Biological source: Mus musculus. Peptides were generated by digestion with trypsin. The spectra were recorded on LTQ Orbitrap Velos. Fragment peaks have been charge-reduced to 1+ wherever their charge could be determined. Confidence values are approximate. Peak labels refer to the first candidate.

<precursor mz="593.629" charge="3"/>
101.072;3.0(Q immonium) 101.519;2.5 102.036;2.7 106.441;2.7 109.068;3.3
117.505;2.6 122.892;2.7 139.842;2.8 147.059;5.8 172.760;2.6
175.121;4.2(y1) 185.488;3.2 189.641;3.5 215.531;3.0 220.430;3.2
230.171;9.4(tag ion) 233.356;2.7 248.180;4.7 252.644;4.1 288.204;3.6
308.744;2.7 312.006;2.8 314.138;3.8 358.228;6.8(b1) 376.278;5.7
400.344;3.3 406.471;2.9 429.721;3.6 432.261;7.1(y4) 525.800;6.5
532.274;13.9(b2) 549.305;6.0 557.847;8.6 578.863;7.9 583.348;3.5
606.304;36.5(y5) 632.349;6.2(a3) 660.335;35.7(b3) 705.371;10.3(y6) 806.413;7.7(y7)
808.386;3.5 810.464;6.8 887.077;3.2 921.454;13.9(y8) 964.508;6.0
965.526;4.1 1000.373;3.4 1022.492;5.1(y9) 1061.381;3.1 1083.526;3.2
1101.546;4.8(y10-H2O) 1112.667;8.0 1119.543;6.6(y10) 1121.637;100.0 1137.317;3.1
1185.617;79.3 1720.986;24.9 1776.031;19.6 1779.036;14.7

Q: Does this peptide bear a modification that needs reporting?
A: Yes, the peptide carries a TMT 6/10/11-plex tag on the N-terminus, propionamide on C2 and propionamide on C9.

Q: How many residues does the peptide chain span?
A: 13 residues long.

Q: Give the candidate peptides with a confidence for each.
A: [+229.1629]-QC[+71.0371]QPTDTVC[+71.0371]ASVR (0.99)

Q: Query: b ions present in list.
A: b1, b2 and b3.

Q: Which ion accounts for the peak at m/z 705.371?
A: The peak at m/z 705.371 is assigned to y6, which represents the last 6 residues (VCASVR), charge 1+.

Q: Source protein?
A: Lymphocyte antigen 6H (Ly6h, Q9WUC3), residues 43 to 55.